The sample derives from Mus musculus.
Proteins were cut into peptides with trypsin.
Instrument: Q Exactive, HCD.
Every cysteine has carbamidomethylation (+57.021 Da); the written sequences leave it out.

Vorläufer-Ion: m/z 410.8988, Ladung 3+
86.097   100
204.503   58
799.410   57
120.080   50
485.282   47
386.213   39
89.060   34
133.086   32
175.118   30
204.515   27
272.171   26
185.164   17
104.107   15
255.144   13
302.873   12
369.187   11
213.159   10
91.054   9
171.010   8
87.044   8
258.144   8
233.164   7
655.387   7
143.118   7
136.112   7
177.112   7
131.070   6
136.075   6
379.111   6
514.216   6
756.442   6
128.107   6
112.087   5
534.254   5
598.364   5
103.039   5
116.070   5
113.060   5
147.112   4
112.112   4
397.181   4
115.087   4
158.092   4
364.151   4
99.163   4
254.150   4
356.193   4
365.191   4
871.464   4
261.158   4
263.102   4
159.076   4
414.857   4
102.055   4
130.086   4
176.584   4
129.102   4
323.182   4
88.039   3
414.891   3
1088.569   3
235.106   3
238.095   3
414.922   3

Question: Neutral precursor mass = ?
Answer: The neutral mass is 1229.675 Da, from (m/z − 1.00728) × 3.

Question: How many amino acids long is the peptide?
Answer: A total of 11 residues.

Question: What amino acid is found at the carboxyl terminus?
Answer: Arginine, symbol R.

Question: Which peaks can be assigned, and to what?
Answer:
175.118,y1 +R
272.171,y2 +P
386.213,y3 +N
485.282,y4 +V
598.364,y5 +L
655.387,y6 +G
871.464,y8 +DT
213.159,b2 +VL
158.092,y1-17
255.144,y2-17
369.187,y3-17
185.164,a2
159.076,int TG
233.164,int LF-28
235.106,int FD-28
261.158,int LF
263.102,int FD
364.151,int FDT
86.097,immonium L/I
88.039,immonium D
112.087,immonium R-17
120.080,immonium F

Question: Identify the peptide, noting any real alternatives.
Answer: VLFDTGLVNPR, probability 99%

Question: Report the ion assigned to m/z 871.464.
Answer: The m/z 871.464 peak is y8, meaning the last 8 residues (DTGLVNPR), charge 1+.

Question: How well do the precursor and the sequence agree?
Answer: Compared with the calculated m/z (410.8996), the error amounts to -1.8 ppm.

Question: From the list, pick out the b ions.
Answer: b2.